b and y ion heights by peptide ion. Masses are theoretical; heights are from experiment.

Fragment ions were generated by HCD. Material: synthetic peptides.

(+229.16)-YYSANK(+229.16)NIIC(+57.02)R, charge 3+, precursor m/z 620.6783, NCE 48
```text
(175.119, 100) = y1
(393.234, 78) = b1
(643.329, 49) = b3
(556.297, 47) = b2
(714.366, 32) = b4
(650.359, 31) = b7 2+
(335.150, 28) = y2
(828.409, 22) = b5
(593.337, 21) = b6 2+
(448.234, 19) = y3
(561.318, 12) = y4
(675.361, 12) = y5
```

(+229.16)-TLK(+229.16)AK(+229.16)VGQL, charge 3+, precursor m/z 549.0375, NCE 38
```text
(657.947, 100) = y8 2+
(401.284, 92) = b3 2+
(331.218, 67) = b1
(601.405, 67) = y7 2+
(615.431, 67) = b5 2+
(444.302, 50) = b2
(844.545, 42) = y6
(436.802, 33) = b4 2+
(664.965, 33) = b6 2+
(773.508, 33) = y5
(693.476, 25) = b7 2+
(757.505, 25) = b8 2+
(132.102, 17) = y1
(801.560, 8) = b3
```

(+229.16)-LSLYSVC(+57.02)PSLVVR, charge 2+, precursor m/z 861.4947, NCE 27
```text
(343.254, 100) = b1
(543.370, 56) = b3
(175.119, 50) = y1
(430.286, 46) = b2
(706.434, 44) = b4
(830.455, 37) = y7
(1379.735, 33) = y12
(1016.556, 31) = y9
(1179.619, 29) = y10
(670.425, 26) = y6
(892.534, 26) = b6
(1052.565, 23) = b7
(793.466, 21) = b5
(929.524, 14) = y8
(1292.703, 10) = y11
(274.187, 6) = y2
(373.256, 6) = y3
(1547.870, 6) = b12
(1349.734, 5) = b10
(1448.802, 4) = b11
(486.340, 3) = y4
(1236.650, 3) = b9
```

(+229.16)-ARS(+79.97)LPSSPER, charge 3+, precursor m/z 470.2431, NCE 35
```text
(672.331, 100) = y6
(175.119, 83) = y1
(312.657, 67) = b3 2+
(229.158, 44) = b2 2+
(575.278, 23) = y5
(336.669, 19) = y6 2+
(785.415, 18) = y7
(401.214, 17) = y3
(488.246, 17) = y4
(617.805, 8) = b9 2+
(457.308, 7) = b2
(301.207, 5) = b1
(369.199, 2) = b4 2+
(461.241, 2) = b6 2+
```

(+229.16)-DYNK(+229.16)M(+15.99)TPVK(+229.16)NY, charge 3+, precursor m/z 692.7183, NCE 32
```text
(849.503, 100) = y5
(345.197, 33) = b1
(490.284, 33) = b4 2+
(614.326, 33) = b6 2+
(653.382, 33) = y3
(563.802, 17) = b5 2+
```

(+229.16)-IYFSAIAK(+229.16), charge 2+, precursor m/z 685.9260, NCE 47
```text
(343.254, 100) = b1
(376.276, 71) = y1
(506.318, 50) = b2
(447.313, 47) = y2
(740.418, 36) = b4
(653.386, 25) = b3
(811.455, 23) = b5
(560.397, 22) = y3
(718.466, 11) = y5
(631.434, 8) = y4
(865.534, 4) = y6
(924.539, 3) = b6
(1028.598, 3) = y7
```

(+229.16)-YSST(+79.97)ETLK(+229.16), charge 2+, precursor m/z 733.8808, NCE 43
```text
(376.276, 100) = y1
(393.234, 73) = b1
(480.266, 42) = b2
(489.360, 27) = y2
(590.407, 23) = y3
(567.298, 13) = b3
(719.450, 11) = y4
```

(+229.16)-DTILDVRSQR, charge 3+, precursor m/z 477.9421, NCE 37
```text
(323.193, 100) = y5 2+
(787.440, 32) = b5
(446.245, 18) = b2
(559.329, 16) = b3
(175.119, 12) = y1
(390.210, 11) = y3
(345.197, 7) = b1
(544.315, 6) = y9 2+
(672.413, 6) = b4
(629.354, 3) = b9 2+
(273.659, 1) = y4 2+
(303.178, 1) = y2
(493.791, 1) = y8 2+
```